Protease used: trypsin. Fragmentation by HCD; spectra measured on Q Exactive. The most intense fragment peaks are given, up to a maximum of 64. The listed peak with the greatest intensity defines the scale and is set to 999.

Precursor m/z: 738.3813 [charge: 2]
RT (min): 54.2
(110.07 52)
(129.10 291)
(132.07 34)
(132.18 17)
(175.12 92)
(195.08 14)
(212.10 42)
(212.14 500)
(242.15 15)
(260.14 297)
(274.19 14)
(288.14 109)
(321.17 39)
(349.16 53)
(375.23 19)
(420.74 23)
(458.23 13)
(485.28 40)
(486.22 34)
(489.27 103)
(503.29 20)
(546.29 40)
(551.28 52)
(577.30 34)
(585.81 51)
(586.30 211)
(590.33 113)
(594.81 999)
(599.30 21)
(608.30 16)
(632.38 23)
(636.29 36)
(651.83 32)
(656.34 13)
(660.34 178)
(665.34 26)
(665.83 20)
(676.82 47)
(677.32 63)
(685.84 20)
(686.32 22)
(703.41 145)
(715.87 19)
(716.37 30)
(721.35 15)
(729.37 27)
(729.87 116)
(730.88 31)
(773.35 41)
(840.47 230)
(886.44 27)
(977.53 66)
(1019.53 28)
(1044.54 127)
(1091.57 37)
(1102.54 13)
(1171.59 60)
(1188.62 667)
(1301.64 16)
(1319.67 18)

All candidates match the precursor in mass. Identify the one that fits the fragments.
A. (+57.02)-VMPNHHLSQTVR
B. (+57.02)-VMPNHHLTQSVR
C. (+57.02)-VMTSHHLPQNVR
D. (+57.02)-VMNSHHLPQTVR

The answer is A.

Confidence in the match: 85%
Matched peaks: 175.12: y1, 274.19: y2, 375.23: y3, 503.29: y4, 590.33: y5, 703.41: y6, 840.47: y7, 420.74: y7 2+, 977.53: y8, 489.27: y8 2+, 1091.57: y9, 546.29: y9 2+, 1188.62: y10, 594.81: y10 2+, 1319.67: y11, 660.34: y11 2+, 288.14: b2, 636.29: b5, 773.35: b6, 886.44: b7, 1301.64: b11, 485.28: y4-H2O, 1171.59: y10-NH3, 585.81: y10-H2O 2+, 586.30: y10-NH3 2+, 651.83: y11-NH3 2+, 129.10: a1, 260.14: a2, 608.30: a5, 729.87: p-NH3 2+, 212.10: internal PN, 349.16: internal PNH, 486.22: internal PNHH, 599.30: internal PNHHL, 110.07: immonium H